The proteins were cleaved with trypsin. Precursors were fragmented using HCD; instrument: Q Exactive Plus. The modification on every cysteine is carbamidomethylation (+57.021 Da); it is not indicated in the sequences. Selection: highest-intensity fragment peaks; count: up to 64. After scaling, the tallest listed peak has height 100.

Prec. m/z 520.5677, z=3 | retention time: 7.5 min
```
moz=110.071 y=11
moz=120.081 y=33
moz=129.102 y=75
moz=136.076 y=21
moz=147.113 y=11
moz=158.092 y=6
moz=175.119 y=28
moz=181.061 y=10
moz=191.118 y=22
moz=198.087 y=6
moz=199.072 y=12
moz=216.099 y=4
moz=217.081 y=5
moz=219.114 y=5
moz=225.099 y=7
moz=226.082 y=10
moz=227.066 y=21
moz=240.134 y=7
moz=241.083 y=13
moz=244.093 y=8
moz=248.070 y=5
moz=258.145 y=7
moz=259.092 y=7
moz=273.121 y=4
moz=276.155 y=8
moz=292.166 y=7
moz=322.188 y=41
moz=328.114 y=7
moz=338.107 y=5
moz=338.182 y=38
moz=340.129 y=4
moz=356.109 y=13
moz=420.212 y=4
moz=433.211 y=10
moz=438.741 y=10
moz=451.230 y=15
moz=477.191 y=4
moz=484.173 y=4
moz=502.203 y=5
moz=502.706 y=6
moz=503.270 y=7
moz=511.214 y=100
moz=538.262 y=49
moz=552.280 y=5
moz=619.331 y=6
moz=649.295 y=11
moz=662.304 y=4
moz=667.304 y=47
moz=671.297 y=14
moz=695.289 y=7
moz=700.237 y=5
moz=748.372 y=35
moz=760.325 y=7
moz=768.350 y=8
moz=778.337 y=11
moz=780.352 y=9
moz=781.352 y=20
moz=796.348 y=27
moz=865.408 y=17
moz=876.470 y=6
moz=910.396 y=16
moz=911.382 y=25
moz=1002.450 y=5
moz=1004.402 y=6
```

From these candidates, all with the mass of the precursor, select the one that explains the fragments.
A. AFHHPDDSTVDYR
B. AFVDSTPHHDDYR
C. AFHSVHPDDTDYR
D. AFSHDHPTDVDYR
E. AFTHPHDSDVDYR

Answer D: AFSHDHPTDVDYR. Matched fragment ions of the b and y series: 5 for A, 5 for B, 4 for C, 11 for D and 6 for E.

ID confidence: 99%
Fragment ions:
mz,ion
110.071,imm(H)
120.081,imm(F)
136.076,imm(Y)
158.092,y1-17
175.119,y1
191.118,a2
219.114,b2
338.182,y2
433.211,y7(2+)
552.280,y4
649.295,y5-18
667.304,y5
671.297,y11(2+)
695.289,b6
768.350,y6
780.352,precursor(2+)
865.408,y7
1002.450,y8